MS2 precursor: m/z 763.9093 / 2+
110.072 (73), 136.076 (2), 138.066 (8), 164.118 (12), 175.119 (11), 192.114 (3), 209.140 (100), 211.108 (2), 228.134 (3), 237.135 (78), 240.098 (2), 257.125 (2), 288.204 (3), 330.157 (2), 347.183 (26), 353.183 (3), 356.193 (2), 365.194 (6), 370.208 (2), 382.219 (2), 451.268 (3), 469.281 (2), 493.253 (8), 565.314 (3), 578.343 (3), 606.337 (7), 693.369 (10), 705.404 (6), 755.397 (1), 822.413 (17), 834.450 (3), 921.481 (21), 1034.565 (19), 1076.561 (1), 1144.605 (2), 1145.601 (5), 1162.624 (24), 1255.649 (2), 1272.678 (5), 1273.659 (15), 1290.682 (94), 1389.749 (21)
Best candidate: HVQQLVEQNYLR
ID confidence: 0.99
Other possibilities: none close
Molecular formula: C67H107N21O20 | Backbone bonds with an ion: 11 of 11 | Order not fixed by the main ion series: none
Explained peaks: imm(H) = 110.072, imm(Y) = 136.076, y1 = 175.119, a2 = 209.140, int VQ = 228.134, b2 = 237.135, int QQ = 257.125, y2 = 288.204, b3-H2O = 347.183, int VQQ = 356.193, b3 = 365.194, int QQL = 370.208, y3 = 451.268, int VQQL = 469.281, b4 = 493.253, y4 = 565.314, a5 = 578.343, b5 = 606.337, y5 = 693.369, b6 = 705.404, prec-NH3^2+ = 755.397, y6 = 822.413, b7 = 834.450, y7 = 921.481, y8 = 1034.565, b9 = 1076.561, y9-H2O = 1144.605, y9-NH3 = 1145.601, y9 = 1162.624, y10-H2O = 1272.678, y10-NH3 = 1273.659, y10 = 1290.682, y11 = 1389.749

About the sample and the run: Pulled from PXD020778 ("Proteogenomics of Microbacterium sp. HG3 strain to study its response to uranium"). In terms of species, the sample is from Microbacterium sp. Conditions of this sample: strain: HG3. Enzyme: trypsin. The instrument was Q Exactive HF.